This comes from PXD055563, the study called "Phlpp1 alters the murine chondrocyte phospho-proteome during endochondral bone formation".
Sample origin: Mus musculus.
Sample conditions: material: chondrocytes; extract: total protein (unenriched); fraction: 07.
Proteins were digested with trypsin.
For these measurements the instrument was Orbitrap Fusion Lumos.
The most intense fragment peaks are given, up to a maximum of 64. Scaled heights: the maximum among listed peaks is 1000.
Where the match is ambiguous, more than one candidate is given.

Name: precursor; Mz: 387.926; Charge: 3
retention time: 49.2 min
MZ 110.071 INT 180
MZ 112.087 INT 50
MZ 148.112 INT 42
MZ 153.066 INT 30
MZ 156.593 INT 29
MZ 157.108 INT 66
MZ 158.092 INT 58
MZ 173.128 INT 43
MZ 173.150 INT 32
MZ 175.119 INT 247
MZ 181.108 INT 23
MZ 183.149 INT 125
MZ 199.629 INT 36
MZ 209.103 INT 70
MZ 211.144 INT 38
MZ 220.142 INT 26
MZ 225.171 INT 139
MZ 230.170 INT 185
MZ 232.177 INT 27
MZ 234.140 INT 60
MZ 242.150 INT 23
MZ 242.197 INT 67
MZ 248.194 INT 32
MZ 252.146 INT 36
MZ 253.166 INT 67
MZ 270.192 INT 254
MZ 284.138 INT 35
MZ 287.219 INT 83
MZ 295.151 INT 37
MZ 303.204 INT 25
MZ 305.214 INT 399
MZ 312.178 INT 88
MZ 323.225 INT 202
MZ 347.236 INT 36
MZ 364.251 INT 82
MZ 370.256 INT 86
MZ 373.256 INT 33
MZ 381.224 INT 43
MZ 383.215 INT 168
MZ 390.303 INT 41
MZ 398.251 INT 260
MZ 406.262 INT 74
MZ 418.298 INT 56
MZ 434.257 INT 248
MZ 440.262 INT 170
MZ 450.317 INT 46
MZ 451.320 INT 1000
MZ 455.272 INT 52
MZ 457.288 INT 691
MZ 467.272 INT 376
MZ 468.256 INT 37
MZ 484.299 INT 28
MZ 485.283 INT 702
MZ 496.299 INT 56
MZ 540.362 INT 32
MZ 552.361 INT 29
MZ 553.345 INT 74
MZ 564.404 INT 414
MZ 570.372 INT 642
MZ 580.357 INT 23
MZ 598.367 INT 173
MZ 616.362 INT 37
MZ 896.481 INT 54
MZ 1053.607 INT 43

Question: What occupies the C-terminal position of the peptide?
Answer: Lysine [K].

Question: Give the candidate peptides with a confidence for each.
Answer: RLQSIIK[TMTpro], high, 95%

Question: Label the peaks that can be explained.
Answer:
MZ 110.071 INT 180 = ?
MZ 112.087 INT 50 = imm. R-NH3
MZ 148.112 INT 42 = ?
MZ 153.066 INT 30 = ?
MZ 156.593 INT 29 = ?
MZ 157.108 INT 66 = ?
MZ 158.092 INT 58 = ?
MZ 173.128 INT 43 = ?
MZ 173.150 INT 32 = ?
MZ 175.119 INT 247 = ?
MZ 181.108 INT 23 = ?
MZ 183.149 INT 125 = ?
MZ 199.629 INT 36 = b3++
MZ 209.103 INT 70 = ?
MZ 211.144 INT 38 = ?
MZ 220.142 INT 26 = ?
MZ 225.171 INT 139 = ?
MZ 230.170 INT 185 = ?
MZ 232.177 INT 27 = ?
MZ 234.140 INT 60 = b4-H2O++
MZ 242.150 INT 23 = int(LQ)
MZ 242.197 INT 67 = a2
MZ 248.194 INT 32 = ?
MZ 252.146 INT 36 = ?
MZ 253.166 INT 67 = b2-NH3
MZ 270.192 INT 254 = b2
MZ 284.138 INT 35 = ?
MZ 287.219 INT 83 = ?
MZ 295.151 INT 37 = ?
MZ 303.204 INT 25 = ?
MZ 305.214 INT 399 = tag ion
MZ 312.178 INT 88 = ?
MZ 323.225 INT 202 = ?
MZ 347.236 INT 36 = ?
MZ 364.251 INT 82 = ?
MZ 370.256 INT 86 = a3
MZ 373.256 INT 33 = ?
MZ 381.224 INT 43 = b3-NH3
MZ 383.215 INT 168 = ?
MZ 390.303 INT 41 = ?
MZ 398.251 INT 260 = b3
MZ 406.262 INT 74 = ?
MZ 418.298 INT 56 = ?
MZ 434.257 INT 248 = ?
MZ 440.262 INT 170 = ?
MZ 450.317 INT 46 = ?
MZ 451.320 INT 1000 = y1
MZ 455.272 INT 52 = ?
MZ 457.288 INT 691 = a4
MZ 467.272 INT 376 = b4-H2O
MZ 468.256 INT 37 = b4-NH3
MZ 484.299 INT 28 = ?
MZ 485.283 INT 702 = b4
MZ 496.299 INT 56 = ?
MZ 540.362 INT 32 = ?
MZ 552.361 INT 29 = ?
MZ 553.345 INT 74 = ?
MZ 564.404 INT 414 = y2
MZ 570.372 INT 642 = a5
MZ 580.357 INT 23 = b5-H2O
MZ 598.367 INT 173 = b5
MZ 616.362 INT 37 = ?
MZ 896.481 INT 54 = ?
MZ 1053.607 INT 43 = ?

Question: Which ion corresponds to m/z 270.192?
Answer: Ion: b2. m/z: 270.192. Corresponds to the first 2 residues (RL), charge 1+.